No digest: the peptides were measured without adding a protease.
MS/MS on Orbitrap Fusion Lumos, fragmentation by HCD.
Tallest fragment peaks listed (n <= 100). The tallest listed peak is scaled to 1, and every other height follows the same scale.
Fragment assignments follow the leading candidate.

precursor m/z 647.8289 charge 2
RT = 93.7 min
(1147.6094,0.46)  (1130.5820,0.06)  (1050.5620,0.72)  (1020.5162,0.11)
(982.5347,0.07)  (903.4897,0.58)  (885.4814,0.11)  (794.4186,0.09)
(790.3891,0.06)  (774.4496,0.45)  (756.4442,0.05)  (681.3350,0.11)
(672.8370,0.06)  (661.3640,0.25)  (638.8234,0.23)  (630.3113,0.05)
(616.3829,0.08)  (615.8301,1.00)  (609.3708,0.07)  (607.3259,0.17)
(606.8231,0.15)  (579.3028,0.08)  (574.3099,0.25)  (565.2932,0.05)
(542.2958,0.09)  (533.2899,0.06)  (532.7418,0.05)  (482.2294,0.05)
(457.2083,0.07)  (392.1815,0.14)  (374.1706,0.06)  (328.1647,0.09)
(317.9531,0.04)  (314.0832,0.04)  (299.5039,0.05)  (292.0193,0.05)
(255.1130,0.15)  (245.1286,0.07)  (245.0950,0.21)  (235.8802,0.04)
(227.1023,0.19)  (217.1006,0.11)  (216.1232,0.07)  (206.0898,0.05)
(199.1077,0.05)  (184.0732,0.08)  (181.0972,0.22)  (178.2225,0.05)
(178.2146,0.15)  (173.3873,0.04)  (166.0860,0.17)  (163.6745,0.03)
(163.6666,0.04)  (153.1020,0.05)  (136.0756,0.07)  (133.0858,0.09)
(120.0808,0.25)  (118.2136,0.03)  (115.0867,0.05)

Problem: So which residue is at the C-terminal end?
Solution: F, that is, phenylalanine.

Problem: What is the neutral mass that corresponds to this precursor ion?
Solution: First m/z − 1.00728, then × 2: 1293.643 Da.

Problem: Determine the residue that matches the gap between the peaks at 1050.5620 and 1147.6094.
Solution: Delta = 97.0474; match: proline (P) (residue mass 97.0528).

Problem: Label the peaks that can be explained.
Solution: y1 at 166.0860, y3 at 392.1815, y5 at 661.3640, y6 at 774.4496, y8 at 1050.5620, y9 at 1147.6094, y9²⁺ at 574.3099, b2 at 245.0950, b6 at 790.3891, b9²⁺ at 565.2932, y3-H2O at 374.1706, y6-H2O at 756.4442, y9-NH3 at 1130.5820, b2-CH4SO at 181.0972, b3-CH4SO at 328.1647, b4-CH4SO at 457.2083, a2 at 217.1006, p-CH4SO²⁺ at 615.8301, p-H2O²⁺ at 638.8234, int. PE-CO at 199.1077, int. PE at 227.1023, int. PF at 245.1286, imm(F) at 120.0808

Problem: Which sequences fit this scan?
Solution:
1. M[Oxidation]PFEIRLPEF, probability 0.99

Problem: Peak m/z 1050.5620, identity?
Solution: m/z 1050.5620, ion y8, the last 8 residues (FEIRLPEF), charge 1+.

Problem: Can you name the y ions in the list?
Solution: y1, y3, y5, y6, y8 and y9.